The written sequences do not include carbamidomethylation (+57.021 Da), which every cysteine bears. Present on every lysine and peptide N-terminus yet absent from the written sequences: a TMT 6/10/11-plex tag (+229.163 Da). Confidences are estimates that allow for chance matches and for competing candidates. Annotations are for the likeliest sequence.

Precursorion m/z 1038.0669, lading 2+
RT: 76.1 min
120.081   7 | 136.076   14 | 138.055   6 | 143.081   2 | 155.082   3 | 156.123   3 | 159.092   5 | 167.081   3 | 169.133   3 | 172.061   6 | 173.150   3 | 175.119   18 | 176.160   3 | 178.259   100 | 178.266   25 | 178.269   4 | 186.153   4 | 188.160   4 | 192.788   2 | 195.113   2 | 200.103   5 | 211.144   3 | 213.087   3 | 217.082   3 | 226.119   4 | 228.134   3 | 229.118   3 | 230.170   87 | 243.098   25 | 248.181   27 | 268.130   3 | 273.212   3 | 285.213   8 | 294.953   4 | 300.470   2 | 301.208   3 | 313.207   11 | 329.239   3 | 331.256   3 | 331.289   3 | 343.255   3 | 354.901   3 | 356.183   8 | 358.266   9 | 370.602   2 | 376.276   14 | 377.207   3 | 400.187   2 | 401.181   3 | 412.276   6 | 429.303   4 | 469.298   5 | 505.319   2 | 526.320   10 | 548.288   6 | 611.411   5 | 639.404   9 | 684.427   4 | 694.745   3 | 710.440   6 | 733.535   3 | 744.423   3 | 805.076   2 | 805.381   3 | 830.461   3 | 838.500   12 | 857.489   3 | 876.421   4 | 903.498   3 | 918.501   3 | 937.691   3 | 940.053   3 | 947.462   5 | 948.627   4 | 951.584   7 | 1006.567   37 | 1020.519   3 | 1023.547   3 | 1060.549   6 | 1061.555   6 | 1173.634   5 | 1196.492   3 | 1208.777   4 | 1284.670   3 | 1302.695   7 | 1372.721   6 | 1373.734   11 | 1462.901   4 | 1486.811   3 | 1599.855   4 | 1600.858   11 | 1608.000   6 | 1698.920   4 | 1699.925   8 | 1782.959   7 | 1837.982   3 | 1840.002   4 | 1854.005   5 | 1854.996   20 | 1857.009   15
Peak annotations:
y1 +R	175.12
y4 +EML	548.29
y6 +QE	805.38
y7 +A	876.42
y8 +A	947.46
y9 +I	1060.55
y10 +I	1173.63
y12 +AQ	1372.72
y15 +GGI	1599.86
y16 +V	1698.92
b1 +M(+15.99)	377.21
y11-NH3	1284.67
b2-CH4SO	412.28
b3-CH4SO	469.30
b4-CH4SO	526.32
b5-CH4SO	639.40
b6-CH4SO	710.44
b7-CH4SO	838.50
b8-CH4SO	951.58
cleaved tag	230.17
y9 M+1	1061.56
Proposed sequence: M(+15.99)VGGIAQIIAAQEEMLR, 90%
Molecular formula: C86[13C]4H156N23[15N]O27S2
Precursor error: +3.6 ppm
Explained intensity: 28%
Bond coverage: 10 of 16
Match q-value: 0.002
Protein match: Talin 1 (Tln1, A0A8C2MVT2)
Position in protein: 2494-2510
Protein's organism: Cricetulus griseus

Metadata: Sample species: Cricetulus griseus. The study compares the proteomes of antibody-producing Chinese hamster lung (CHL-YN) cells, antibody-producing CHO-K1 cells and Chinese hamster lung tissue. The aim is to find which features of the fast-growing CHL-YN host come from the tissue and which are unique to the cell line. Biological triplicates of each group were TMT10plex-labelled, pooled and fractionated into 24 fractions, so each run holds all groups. Protease used: trypsin. Acquisition: HCD on Orbitrap Fusion Lumos.